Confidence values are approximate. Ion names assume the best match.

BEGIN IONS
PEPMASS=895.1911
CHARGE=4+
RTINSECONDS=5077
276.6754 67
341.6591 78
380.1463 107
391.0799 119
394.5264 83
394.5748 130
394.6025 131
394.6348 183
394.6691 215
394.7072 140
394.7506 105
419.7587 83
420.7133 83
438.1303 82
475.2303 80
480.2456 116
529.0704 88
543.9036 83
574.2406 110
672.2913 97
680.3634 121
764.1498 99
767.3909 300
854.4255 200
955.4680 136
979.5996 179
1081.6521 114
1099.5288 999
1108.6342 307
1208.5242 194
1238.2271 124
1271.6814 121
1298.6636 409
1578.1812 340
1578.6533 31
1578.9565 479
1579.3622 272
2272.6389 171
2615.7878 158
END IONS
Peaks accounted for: 480.25: y4 | 680.36: y6 +SI | 767.39: y7 +S | 854.43: y8 +S | 955.47: y9 +T | 1099.53: y11 +GS | 979.60: b11 | 1108.63: b12 +E | 1271.68: b13 +Y
Candidates:
1. AAASGPLKGILEYTEDEVVSSDFVGSTSSSIFDAK [90%]
Modified residues: none | Molecular formula: C157H245N37O58 | Share of listed intensity explained: 36% | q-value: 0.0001 | Observed mass: 3576.735 Da

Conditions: The biological source of the sample is Schistosoma mansoni. Experimental condition: material: esophageal fragment; time: adult, 45 days after mouse infection. Protease used: trypsin.